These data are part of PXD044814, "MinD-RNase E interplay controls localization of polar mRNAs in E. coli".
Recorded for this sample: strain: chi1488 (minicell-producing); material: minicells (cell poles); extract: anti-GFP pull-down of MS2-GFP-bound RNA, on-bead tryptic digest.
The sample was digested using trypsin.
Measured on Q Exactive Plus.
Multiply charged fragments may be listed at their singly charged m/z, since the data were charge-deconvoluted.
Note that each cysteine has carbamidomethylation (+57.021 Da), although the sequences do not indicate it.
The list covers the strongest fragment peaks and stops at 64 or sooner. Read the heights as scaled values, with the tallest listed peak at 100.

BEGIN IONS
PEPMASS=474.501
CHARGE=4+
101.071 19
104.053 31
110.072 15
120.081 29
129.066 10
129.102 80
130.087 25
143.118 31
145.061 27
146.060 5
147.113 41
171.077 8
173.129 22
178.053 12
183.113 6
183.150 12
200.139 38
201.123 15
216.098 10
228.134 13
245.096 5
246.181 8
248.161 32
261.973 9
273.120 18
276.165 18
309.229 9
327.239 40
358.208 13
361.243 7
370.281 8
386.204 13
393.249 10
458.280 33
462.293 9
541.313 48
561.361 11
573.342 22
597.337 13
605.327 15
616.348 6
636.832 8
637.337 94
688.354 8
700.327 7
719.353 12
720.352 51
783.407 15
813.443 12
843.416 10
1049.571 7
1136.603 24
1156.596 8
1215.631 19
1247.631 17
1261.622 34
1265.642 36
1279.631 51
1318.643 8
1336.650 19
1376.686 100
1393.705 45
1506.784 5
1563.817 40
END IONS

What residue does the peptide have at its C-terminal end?
The residue is lysine (K).

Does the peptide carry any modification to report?
Reportable modification: yes; oxidation on M14.

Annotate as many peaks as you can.
- 104.05: imm. M
- 120.08: imm. F
- 129.10: y1-H2O
- 130.09: y1-NH3
- 147.11: y1
- 246.18: y2
- 309.23: b3-H2O
- 327.24: b3
- 393.25: y3
- 458.28: b4
- 541.31: b5-H2O
- 573.34: y5-CH4SO
- 616.35: b6
- 637.34: y5
- 719.35: y13++
- 783.41: b8-NH3
- 1215.63: y11-CH4SO
- 1261.62: y11-H2O
- 1279.63: y11
- 1318.64: y12-H2O
- 1336.65: y12

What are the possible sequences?
- KVVMTGPSKDNTPM[Oxidation]FVK - near certain, 99%